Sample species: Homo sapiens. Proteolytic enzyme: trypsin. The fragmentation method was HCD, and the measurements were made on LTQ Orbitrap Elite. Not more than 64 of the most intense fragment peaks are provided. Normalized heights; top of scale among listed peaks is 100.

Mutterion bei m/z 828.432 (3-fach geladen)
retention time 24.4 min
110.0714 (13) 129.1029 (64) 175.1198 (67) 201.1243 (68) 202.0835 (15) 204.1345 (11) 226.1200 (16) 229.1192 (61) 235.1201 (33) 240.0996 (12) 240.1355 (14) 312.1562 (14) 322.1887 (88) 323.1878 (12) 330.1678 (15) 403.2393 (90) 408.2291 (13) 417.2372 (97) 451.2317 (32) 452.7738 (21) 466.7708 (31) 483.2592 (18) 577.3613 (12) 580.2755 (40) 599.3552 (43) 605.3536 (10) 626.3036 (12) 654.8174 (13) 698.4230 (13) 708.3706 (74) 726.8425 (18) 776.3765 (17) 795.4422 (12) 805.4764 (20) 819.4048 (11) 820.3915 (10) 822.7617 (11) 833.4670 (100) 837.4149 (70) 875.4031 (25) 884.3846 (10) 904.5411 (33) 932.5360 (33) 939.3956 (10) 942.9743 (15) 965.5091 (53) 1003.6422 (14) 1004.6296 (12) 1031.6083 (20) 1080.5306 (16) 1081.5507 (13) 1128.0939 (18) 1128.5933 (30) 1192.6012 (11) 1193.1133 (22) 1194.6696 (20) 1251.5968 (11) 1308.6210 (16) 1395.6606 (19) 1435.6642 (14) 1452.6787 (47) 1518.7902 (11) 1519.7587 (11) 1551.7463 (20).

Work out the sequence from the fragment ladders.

For precursor m/z 828.432 and charge 3+: neutral mass 2482.274 Da.

y ions: C-terminus first, starting mass water plus a proton (19.018):
y1 175.1198: +156.1020 = R
y2 322.1887: +147.0689 = F
y3 451.2317: +129.0430 = E
y4 580.2755: +129.0438 = E
y5 708.3706: +128.0951 = K
y6 837.4149: +129.0443 = E
y7 965.5091: +128.0942 = K
y8 1080.5306: +115.0215 = D
y10 1251.5968: +171.0662 = a gap, perhaps G + N
y11 1308.6210: +57.0242 = G
y12 1395.6606: +87.0396 = S
y13 1452.6787: +57.0181 = G
y14 1551.7463: +99.0676 = V
Subtract the last y ion from the whole peptide (MH+): 931.54 = an unread stretch

b ions read from the N-terminal end; the starting point is a proton (1.007):
b2 229.1192: +228.1119 = a gap, perhaps D + L/I, or E + V, or M + P
b3 330.1678: +101.0486 = T
b5 599.3552: +269.1874 = a gap, perhaps L/I + R
b7 833.4670: +234.1118 = a gap, perhaps A + Y, or F + S, or H + P
b8 932.5360: +99.0690 = V
b9 1031.6083: +99.0723 = V

Sequence with mass gaps: <gap 228.1119>T<gap 269.1874><gap 234.1118>VVGSG<gap 171.0662>DKEKEEFR.

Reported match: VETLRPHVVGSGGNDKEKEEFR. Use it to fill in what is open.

VE weighs 228.111, for the gap of 228.1119.
LR weighs 269.185, for the gap of 269.1874.
PH weighs 234.112, for the gap of 234.1118.
GN weighs 171.064, for the gap of 171.0662.
Calculated mass 2482.256 Da; observed 2482.274 Da.

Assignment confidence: secure, 99%
Peak labels:
110.0714,imm. H
175.1198,y1
201.1243,a2
202.0835,int. GSG
226.1200,y3++
229.1192,b2
235.1201,int. PH
312.1562,b3-H2O
322.1887,y2
330.1678,b3
408.2291,b7-H2O++
417.2372,b7++
451.2317,y3
466.7708,b8++
483.2592,y7++
580.2755,y4
599.3552,b5
626.3036,y10++
654.8174,y11++
708.3706,y5
726.8425,y13++
776.3765,y14++
805.4764,a7
819.4048,y6-H2O
820.3915,y6-NH3
822.7617,prec-NH3+++
833.4670,b7
837.4149,y6
904.5411,a8
932.5360,b8
942.9743,y17++
965.5091,y7
1031.6083,b9
1080.5306,y8
1081.5507,b20++
1128.0939,y20++
1128.5933,y20++ isotope
1192.6012,y21++
1193.1133,y21++ isotope
1251.5968,y10
1308.6210,y11
1395.6606,y12
1435.6642,y13-NH3
1452.6787,y13
1551.7463,y14